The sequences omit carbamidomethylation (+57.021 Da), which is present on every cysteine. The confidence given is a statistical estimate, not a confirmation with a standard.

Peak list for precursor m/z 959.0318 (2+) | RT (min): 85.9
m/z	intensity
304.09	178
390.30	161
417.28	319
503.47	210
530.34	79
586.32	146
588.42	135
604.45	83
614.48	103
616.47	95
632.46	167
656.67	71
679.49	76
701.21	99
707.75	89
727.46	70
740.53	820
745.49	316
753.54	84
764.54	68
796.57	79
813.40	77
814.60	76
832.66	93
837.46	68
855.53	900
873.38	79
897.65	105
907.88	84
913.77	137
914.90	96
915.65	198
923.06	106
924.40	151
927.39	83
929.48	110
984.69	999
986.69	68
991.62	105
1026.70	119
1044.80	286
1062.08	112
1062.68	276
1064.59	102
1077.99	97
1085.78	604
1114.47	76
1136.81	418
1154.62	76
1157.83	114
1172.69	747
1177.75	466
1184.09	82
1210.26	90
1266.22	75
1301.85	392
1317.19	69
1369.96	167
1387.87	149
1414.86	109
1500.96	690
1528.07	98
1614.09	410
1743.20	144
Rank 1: LLYLLESTEDPIIIER
How sure: very strong, 99%
Could also be: none
Modifications: none
Elemental formula: C88H145N19O28
Calculated monoisotopic mass: 1916.0506 Da
Explained intensity: 71%
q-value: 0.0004
Observed mass: 1916.049 Da
Assignments:
304.09	178	y2
390.30	161	b3
417.28	319	y3
503.47	210	b4
530.34	79	y4
586.32	146	none
588.42	135	a5
604.45	83	none
614.48	103	none
616.47	95	b5
632.46	167	none
656.67	71	none
679.49	76	none
701.21	99	none
707.75	89	none
727.46	70	b6-18
740.53	820	y6
745.49	316	b6
753.54	84	none
764.54	68	y13^2+
796.57	79	none
813.40	77	none
814.60	76	none
832.66	93	b7
837.46	68	none
855.53	900	y7
873.38	79	none
897.65	105	none
907.88	84	none
913.77	137	none
914.90	96	none
915.65	198	b8-18
923.06	106	none
924.40	151	none
927.39	83	none
929.48	110	none
984.69	999	y8
986.69	68	none
991.62	105	none
1026.70	119	none
1044.80	286	b9-18
1062.08	112	none
1062.68	276	b9
1064.59	102	none
1077.99	97	none
1085.78	604	y9
1114.47	76	none
1136.81	418	none
1154.62	76	y10-18
1157.83	114	none
1172.69	747	y10
1177.75	466	b10
1184.09	82	none
1210.26	90	none
1266.22	75	none
1301.85	392	y11
1317.19	69	none
1369.96	167	b12-18
1387.87	149	b12
1414.86	109	y12
1500.96	690	b13
1528.07	98	y13
1614.09	410	b14
1743.20	144	b15

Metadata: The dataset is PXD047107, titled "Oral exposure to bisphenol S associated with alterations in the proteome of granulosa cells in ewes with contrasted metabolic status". The sample analysed here came from Ovis aries. Recorded for this sample: strain: Ile-de-France; material: granulosa cells from preovulatory follicles; fraction: gel band 3. Digestion protease: trypsin. MS/MS acquired on LTQ Orbitrap Velos. Expect fragment mass errors of up to 0.5 m/z.